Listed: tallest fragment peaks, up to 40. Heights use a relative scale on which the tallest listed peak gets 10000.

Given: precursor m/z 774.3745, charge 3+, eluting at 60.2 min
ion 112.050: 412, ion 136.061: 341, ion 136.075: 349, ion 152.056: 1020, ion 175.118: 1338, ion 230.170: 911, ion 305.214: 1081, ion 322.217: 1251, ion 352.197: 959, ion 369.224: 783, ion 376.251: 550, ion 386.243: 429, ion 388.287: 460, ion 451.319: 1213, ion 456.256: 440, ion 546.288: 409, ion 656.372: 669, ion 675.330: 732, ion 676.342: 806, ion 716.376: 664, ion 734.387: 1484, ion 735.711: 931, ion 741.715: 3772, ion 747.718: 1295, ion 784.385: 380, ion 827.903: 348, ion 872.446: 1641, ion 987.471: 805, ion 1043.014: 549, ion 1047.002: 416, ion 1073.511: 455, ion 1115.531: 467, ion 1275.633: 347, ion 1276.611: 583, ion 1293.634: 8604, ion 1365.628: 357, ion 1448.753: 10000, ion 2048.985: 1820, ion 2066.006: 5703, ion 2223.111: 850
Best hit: (+304.21)-RLS(+79.97)QSSYQDSESLSPPR (0.98)
Modified residues: a TMTpro tag on the N-terminus and phosphorylation on S3; Molecular formula: C88[13C]7H155N26[15N]2O37P; Matched intensity: 27%; Backbone bonds with an ion: 8 of 16; Protein match: Lamina-associated polypeptide 2, isoforms alpha/zeta (Tmpo, Q61033); Protein positions: 409-425; Protein's organism: Mus musculus
Marked peaks:
mz,ion
136.075,Y immonium
175.118,y1
305.214,cleaved tag
322.217,b3-H3PO4^2
352.197,y3-NH3
369.224,y3
386.243,b4-H3PO4^2
456.256,y4
656.372,y6
741.715,precursor-H3PO4^3
784.385,b11-H3PO4^2
827.903,b12-H3PO4^2
872.446,y8
987.471,y9
1115.531,y10
1365.628,y12

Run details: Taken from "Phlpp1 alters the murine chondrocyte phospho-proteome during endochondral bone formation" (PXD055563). The origin of the sample is Mus musculus. Experimental condition: material: chondrocytes; extract: phosphopeptide enriched (Fe-NTA); fraction: 02. The digestion used trypsin. Instrument of acquisition: Orbitrap Fusion Lumos.